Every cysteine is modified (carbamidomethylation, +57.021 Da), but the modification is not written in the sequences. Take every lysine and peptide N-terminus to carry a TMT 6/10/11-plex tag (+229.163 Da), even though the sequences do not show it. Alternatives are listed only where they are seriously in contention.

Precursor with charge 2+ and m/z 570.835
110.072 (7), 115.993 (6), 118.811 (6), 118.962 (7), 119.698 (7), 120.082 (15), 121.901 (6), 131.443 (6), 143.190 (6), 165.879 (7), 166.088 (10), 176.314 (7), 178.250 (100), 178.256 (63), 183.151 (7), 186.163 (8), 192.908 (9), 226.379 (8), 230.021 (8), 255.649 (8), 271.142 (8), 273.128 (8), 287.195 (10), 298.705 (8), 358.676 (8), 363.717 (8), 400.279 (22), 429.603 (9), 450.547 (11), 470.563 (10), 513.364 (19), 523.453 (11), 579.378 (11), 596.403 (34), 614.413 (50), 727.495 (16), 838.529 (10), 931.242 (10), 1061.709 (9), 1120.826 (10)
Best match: GILTLM(ox)TF [firm]
Formula: C50[13C]4H90N9[15N]O14S
Bonds covered: 6 of 7
Protein match: CRISPR-associated helicase Cas3 (Dhaf_3933, B8FSG0)
Residues: 600-607
Specificity: one end was not made by the enzyme
Order taken from the database: M6-T7
Assigned peaks: imm F 120.082; y1 166.088; b1 287.195; b2 400.279; b3 513.364; b4-H2O 596.403; b4 614.413; b5 727.495

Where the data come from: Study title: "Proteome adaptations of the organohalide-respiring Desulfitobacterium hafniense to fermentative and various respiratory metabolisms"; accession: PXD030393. The sample material stems from Desulfitobacterium hafniense DCB-2. Recorded for this sample: strain: DCB-2; material: cells; extract: OFF-Gel peptide fraction; fraction: 04. Peptides were generated by digestion with trypsin. Acquisition details: instrument Orbitrap Fusion Lumos, fragmentation HCD.